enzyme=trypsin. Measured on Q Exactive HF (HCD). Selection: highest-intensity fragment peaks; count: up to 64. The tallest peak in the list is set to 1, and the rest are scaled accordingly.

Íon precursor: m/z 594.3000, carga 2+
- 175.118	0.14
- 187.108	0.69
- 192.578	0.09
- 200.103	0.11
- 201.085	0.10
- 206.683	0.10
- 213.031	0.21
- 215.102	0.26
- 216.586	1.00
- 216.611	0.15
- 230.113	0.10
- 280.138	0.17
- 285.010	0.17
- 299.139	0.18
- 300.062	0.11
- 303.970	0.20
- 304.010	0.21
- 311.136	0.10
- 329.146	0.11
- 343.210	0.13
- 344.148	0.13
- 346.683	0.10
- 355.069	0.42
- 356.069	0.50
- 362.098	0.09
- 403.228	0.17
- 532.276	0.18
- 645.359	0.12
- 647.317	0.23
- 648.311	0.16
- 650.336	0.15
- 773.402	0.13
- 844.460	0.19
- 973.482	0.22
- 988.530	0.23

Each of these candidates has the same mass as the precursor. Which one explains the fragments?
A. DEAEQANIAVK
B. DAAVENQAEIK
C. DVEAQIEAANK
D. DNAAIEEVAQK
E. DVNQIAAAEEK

Best fit: C
Ion matches (b and y): 0 for A, 0 for B, 8 for C, 0 for D and 3 for E.

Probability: 99%
Ions assigned:
187.11: a2
215.10: b2
973.48: y9
844.46: y8
532.28: y5
403.23: y4
344.15: b3
773.40: y7
645.36: y6
329.15: int(EAQ)
311.14: int(EAQ-18)